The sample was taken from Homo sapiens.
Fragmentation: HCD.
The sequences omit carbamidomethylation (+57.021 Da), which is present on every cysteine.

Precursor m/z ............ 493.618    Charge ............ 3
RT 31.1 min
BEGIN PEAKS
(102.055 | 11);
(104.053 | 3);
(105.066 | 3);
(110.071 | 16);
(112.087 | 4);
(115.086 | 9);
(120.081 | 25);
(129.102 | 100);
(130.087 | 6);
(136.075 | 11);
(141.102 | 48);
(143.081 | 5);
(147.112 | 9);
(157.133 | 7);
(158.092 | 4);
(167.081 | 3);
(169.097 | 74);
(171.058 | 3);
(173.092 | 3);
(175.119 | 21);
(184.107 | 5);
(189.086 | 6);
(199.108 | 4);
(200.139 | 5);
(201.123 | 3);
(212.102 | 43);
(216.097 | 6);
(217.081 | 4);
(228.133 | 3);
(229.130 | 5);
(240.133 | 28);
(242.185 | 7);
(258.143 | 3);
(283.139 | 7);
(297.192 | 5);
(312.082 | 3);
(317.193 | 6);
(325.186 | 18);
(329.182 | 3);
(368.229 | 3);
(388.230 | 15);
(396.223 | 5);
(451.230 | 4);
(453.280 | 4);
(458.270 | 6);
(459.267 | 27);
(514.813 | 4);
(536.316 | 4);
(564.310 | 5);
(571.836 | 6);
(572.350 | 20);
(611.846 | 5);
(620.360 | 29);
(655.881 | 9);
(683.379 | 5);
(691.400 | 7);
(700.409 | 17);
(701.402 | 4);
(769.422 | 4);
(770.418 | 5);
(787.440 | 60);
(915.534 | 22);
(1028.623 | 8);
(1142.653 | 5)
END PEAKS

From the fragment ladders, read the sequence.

The neutral mass of the precursor (m/z 493.618, 3+) is 1477.832 Da.

The y ladder begins at 19.018 (water plus a proton) and is read from the C-terminus:
y1 175.119: +156.101 = R
y3 317.193: +142.074 = a gap consistent with A + A
y4 388.230: +71.037 = A
y5 459.267: +71.037 = A
y6 572.350: +113.083 = L/I
y7 700.409: +128.059 = Q
y8 787.440: +87.031 = S
y9 915.534: +128.094 = K
y10 1028.623: +113.089 = L/I
y11 1142.653: +114.030 = N
Final y -> MH+: 336.19 = a gap (residues unknown)

Starting from a proton (1.007), the b series reads from the N-terminus:
b2 169.097: +168.090 = a gap that fits A + P (order open)
b3 240.133: +71.036 = A
b5 451.230: +211.097 = a gap that fits N + P (order open)
b6 564.310: +113.080 = L/I

Across the two ladders, b 240.133 to the complement of y 1142.653: 97.06 = P

Result: <gap 168.090>APNLKSQLAA<gap 142.074>R, incomplete where a mass is shown. Mass does not tell L from I, so L stands for either.

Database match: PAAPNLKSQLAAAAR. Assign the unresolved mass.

Gap 168.090 -> PA (168.090)
Gap 142.074 -> AA (142.074)
Whole peptide: calculated 1477.837 Da, measured 1477.832.

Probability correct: 0.99
Assignments: 112.09 -> Imm-R-NH3, 115.09 -> AA-CO internal, 141.10 -> a2, 143.08 -> AA internal, 158.09 -> y1-NH3, 169.10 -> b2, 175.12 -> y1, 184.11 -> PN-CO internal, 200.14 -> NL-CO internal, 212.10 -> PN internal, 216.10 -> SQ internal, 228.13 -> NL internal, 229.13 -> y2-NH3, 240.13 -> b3, 242.19 -> LK internal, 283.14 -> APN internal, 317.19 -> y3, 325.19 -> PNL internal, 329.18 -> SQL internal, 388.23 -> y4, 396.22 -> APNL internal, 451.23 -> b5, 453.28 -> PNLK internal, 458.27 -> y9^2, 459.27 -> y5, 514.81 -> y10^2, 536.32 -> a6, 564.31 -> b6, 571.84 -> y11^2, 572.35 -> y6, 611.85 -> y12-NH3^2, 620.36 -> y12^2, 655.88 -> y13^2, 683.38 -> y7-NH3, 691.40 -> y14^2, 700.41 -> y7, 770.42 -> y8-NH3, 787.44 -> y8, 915.53 -> y9, 1028.62 -> y10, 1142.65 -> y11